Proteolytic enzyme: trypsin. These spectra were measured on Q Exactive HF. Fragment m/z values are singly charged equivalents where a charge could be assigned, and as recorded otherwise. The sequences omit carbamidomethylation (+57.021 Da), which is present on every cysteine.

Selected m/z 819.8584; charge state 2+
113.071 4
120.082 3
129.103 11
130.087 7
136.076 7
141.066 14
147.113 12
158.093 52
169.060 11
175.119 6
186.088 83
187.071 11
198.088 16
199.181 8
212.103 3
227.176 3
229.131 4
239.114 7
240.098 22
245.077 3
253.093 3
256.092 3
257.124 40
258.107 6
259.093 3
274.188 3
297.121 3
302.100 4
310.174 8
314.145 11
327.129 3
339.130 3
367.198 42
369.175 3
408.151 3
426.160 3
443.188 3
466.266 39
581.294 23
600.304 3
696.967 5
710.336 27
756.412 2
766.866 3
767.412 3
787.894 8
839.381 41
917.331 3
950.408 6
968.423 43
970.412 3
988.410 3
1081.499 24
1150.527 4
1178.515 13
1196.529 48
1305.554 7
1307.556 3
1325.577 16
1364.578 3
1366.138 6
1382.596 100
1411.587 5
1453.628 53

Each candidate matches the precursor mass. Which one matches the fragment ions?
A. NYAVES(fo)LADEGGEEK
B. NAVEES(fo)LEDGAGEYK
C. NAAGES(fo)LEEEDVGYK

Answer: C
Ion types: b and y; matched: 1 for A, 4 for B and 17 for C.

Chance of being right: 90%
Labelled peaks:
129.103,y1-18
130.087,y1-17
136.076,imm Y
147.113,y1
158.093,a2
169.060,b2-17
186.088,b2
187.071,internal GE
229.131,a3
239.114,b3-18
240.098,b3-17
245.077,internal ES(fo)
257.124,b3
258.107,internal AGE
259.093,internal EE
297.121,b4-17
302.100,internal GES(fo)
310.174,y2
314.145,b4
367.198,y3
426.160,b5-17
443.188,b5
466.266,y4
581.294,y5
710.336,y6
839.381,y7
950.408,y8-18
968.423,y8
1081.499,y9
1178.515,y10-18
1196.529,y10
1307.556,y11-18
1325.577,y11
1364.578,y12-18
1382.596,y12
1453.628,y13